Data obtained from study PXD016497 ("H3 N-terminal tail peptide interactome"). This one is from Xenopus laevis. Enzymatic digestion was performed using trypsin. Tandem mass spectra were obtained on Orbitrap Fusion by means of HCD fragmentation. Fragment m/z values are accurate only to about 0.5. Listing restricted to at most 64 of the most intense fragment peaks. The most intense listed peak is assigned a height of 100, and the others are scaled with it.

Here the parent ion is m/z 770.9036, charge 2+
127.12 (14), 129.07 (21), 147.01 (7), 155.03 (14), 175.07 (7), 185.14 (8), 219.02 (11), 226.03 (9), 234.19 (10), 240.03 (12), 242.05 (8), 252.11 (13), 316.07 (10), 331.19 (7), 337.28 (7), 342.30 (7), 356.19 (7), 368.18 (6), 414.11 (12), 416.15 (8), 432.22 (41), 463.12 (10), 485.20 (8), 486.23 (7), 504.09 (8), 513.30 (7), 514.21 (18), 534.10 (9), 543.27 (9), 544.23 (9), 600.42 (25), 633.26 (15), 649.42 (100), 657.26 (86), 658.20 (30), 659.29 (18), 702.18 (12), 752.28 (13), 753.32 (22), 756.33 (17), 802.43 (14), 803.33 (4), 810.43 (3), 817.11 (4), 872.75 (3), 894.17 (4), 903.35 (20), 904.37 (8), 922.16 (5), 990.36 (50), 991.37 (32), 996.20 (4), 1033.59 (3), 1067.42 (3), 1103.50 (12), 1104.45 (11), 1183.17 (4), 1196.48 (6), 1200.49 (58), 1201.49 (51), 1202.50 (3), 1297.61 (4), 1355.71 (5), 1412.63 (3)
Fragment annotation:
175.07: y1 +R
416.15: y3 +LQ
544.23: y4 +Q
802.43: y6 +EE
903.35: y7 +T
990.36: y8 +S
1103.50: y9 +L
1200.49: y10 +P
1297.61: y11 +P
649.42: y11²⁺
543.27: y9-H2O²⁺
226.03: b3-H2O
803.33: y6+i
904.37: y7+i
991.37: y8+i
1201.49: y10+i
Ranking:
  VSGPPLSTEEQLQR (99%)
Elemental formula: C65H109N19O24; Explained intensity: 40%; Bonds covered: 9 of 13; Protein: Baculoviral IAP repeat-containing protein 7-B (birc7-b, A9ULZ2); Location: 278-291; Species: Xenopus laevis; Measured neutral mass: 1539.793 Da